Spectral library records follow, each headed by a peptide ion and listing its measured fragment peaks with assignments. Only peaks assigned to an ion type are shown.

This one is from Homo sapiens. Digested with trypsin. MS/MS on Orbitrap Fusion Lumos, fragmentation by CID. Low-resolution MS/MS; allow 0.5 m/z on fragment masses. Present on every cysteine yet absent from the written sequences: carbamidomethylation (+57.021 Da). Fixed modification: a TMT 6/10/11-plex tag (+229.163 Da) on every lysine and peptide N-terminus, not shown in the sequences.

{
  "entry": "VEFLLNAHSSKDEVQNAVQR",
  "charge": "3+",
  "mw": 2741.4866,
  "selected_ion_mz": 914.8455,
  "peak_list": [[605.34,36.42,"b3"],[718.33,41.93,"b4"],[795.48,67.62,"y12^2"],[814.47,75.87,"y7"],[843.05,26.02,"b11^2"],[864.19,54.52,"y13^2"],[899.60,18.14,"y14^2"],[900.61,97.85,"b12^2"],[943.47,100.00,"y8"],[944.33,30.38,"y8 M+1"],[965.09,27.37,"b13^2"],[1014.49,60.14,"b14^2"],[1016.52,40.86,"b7"],[1143.32,67.06,"y18^2"],[1171.30,46.97,"b17^2"],[1207.76,95.04,"y19^2"],[1284.84,77.94,"b19^2"]]
}
Chance of being right: 99%